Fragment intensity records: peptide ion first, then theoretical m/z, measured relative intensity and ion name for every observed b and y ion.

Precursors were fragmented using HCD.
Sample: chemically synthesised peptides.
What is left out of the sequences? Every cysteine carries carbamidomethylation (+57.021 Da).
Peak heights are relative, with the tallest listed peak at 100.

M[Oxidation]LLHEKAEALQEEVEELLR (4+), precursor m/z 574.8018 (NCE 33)
175.119 27 y1
201.147 1 y3++
261.127 5 b2
288.203 22 y2
330.190 1 y5++
374.211 6 b3
379.724 4 y6++
401.287 27 y3
427.560 1 b11+++
484.747 3 b8++
511.270 6 b4
520.266 14 b9++
530.330 56 y4
576.808 20 b10++
640.312 8 b5
640.837 17 b11++
659.372 100 y5
705.358 24 b12++
758.441 39 y6
768.407 4 b6
769.880 22 b13++
819.414 2 b14++
887.483 9 y7
968.487 6 b8
1016.526 6 y8
1039.524 4 b9
1152.608 6 b10

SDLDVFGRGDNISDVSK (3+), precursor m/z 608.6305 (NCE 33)
147.113 32 y1
203.066 65 b2
234.145 80 y2
316.150 16 b3
333.213 32 y3
431.177 30 b4
448.240 10 y4
530.246 4 b5
535.272 24 y5
545.778 3 y10++
574.289 28 y11++
588.768 1 b11++
645.310 1 b12++
647.823 100 y12++
697.357 69 y13++
754.871 96 y14++
762.399 10 y7
811.413 40 y15++
868.926 7 y16++
877.426 1 y8
934.448 4 y9
947.458 3 b9
1062.485 15 b10
1147.570 1 y11
1176.528 29 b11
1289.612 10 b12
1294.639 1 y12

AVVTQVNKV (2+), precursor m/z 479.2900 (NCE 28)
118.086 4 y1
171.113 78 b2
246.181 9 y2
270.181 15 b3
294.179 2 y5++
344.703 7 y6++
360.224 17 y3
371.229 6 b4
394.237 10 y7++
420.751 1 b8++
459.293 19 y4
499.287 5 b5
587.351 21 y5
598.356 4 b6
688.399 79 y6
712.399 1 b7
787.467 100 y7
886.536 3 y8

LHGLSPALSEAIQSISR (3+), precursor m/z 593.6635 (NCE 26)
175.119 6 y1
251.150 8 b2
262.151 22 y2
295.666 5 y5++
303.174 6 b6++
308.172 2 b3
338.692 7 b7++
352.208 9 y6++
375.235 15 y3
395.235 23 b8++
421.256 3 b4
438.751 20 b9++
452.248 3 y8++
462.267 60 y4
495.764 4 y9++
503.272 32 b10++
508.288 12 b5
538.790 53 b11++
590.326 100 y5
595.332 11 b12++
659.362 5 b13++
676.378 58 b7
702.878 3 b14++
703.410 72 y6
774.447 58 y7
789.462 44 b8
876.494 9 b9
903.489 24 y8
990.521 28 y9
1005.536 16 b10
1076.573 36 b11
1103.605 3 y10
1189.658 7 b12

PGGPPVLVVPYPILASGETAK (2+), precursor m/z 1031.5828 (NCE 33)
147.113 3 y1
155.081 4 b2
212.103 11 b3
218.150 4 y2
309.156 16 b4
319.198 5 y3
406.208 12 b5
448.240 1 y4
505.277 51 b6
592.294 14 y6
618.361 48 b7
663.331 14 y7
717.429 50 b8
776.415 12 y8
816.498 36 b9
889.499 2 y9
913.551 1 b10
926.035 16 y18++
986.552 30 y10
1076.614 5 b11
1149.615 5 y11
1246.668 100 y12
1286.751 2 b13
1345.736 40 y13
1444.805 21 y14
1557.889 14 y15
1557.904 14 b16
1656.957 2 y16
1754.010 6 y17